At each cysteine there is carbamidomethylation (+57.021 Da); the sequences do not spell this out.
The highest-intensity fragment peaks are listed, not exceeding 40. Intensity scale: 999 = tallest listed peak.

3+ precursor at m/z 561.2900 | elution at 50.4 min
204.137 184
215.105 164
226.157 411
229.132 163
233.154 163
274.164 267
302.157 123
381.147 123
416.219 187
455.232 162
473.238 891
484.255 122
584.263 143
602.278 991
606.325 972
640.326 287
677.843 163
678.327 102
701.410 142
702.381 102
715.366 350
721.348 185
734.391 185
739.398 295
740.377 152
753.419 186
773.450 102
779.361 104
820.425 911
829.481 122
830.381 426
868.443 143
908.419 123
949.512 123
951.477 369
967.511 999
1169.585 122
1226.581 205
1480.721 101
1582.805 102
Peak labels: y2 +GK at 204.137, y4 +PD at 416.219, y5 +G at 473.238, y6 +E at 602.278, y7 +I at 715.366, y8 +D at 830.381, y11 +PEL at 1169.585, y12 +G at 1226.581, y13++ +K at 677.843, y14++ +I at 734.391, y15 +D at 1582.805, b2 +VD at 215.105, b7 at 739.398, b9 +LD at 967.511, b9++ at 484.255, y5-H2O at 455.232, y6-H2O at 584.263, b9-H2O at 949.512
Likeliest peptide: VDIKGPELDIEGPDGK
ID confidence: very high, 99%
Formula: C73H120N18O27; Backbone bonds with an ion: 12 of 15; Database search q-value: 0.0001; Source protein: PDZ domain-containing protein (A0A8K9UTV0); Observed mass: 1680.848 Da; Residues whose order the peaks leave open: P6-E7, P13-D14, G15-K16

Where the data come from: Sampled organism(s): Oncorhynchus mykiss. Sample conditions: material: posterior intestinal mucosa; treatment: Yersinia ruckeri biotype 1 (CSF007-82) bath exposure; time: 3 days post exposure; extract: FASP tryptic digest. Digestion of the proteins employed trypsin. These spectra were measured on TripleTOF 5600.